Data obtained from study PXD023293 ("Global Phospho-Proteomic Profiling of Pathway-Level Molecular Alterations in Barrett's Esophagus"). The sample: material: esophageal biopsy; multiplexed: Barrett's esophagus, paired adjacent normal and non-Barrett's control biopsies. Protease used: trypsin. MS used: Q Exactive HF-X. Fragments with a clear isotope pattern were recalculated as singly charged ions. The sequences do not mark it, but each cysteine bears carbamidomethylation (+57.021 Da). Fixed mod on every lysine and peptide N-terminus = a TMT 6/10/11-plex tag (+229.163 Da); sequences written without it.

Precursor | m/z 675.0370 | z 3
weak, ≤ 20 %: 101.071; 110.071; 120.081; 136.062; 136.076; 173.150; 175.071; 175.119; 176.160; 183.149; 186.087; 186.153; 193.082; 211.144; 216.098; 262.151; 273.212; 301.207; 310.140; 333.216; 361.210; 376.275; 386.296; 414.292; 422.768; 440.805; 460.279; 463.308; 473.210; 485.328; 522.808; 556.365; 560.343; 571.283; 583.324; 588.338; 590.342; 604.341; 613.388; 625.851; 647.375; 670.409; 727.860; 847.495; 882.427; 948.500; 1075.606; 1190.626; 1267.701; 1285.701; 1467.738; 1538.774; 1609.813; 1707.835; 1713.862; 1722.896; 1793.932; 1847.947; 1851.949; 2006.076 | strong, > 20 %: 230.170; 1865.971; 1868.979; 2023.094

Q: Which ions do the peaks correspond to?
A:
175.119	y1+
262.151	y2+
847.495	y5+
1075.606	y7+
1190.626	y8+
1467.738	y11+
1538.774	y12+
1609.813	y13+
1722.896	y14+
301.207	b1+
414.292	b2+
485.328	b3+
556.365	b4+
613.388	b5+
670.409	b6+
948.500	b8+
473.210	y4-NH3+
273.212	a1+
386.296	a2+
2023.094	precursor+
186.087	internal AGG
136.076	imm Y
230.170	cleaved tag

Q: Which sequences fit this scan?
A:
1) ALAAGGYDVEKNNSR	99%

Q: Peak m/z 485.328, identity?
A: m/z 485.328 = b3+; the first 3 residues (ALA), charge 1+.

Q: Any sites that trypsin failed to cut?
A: Uncut after K11; total 1.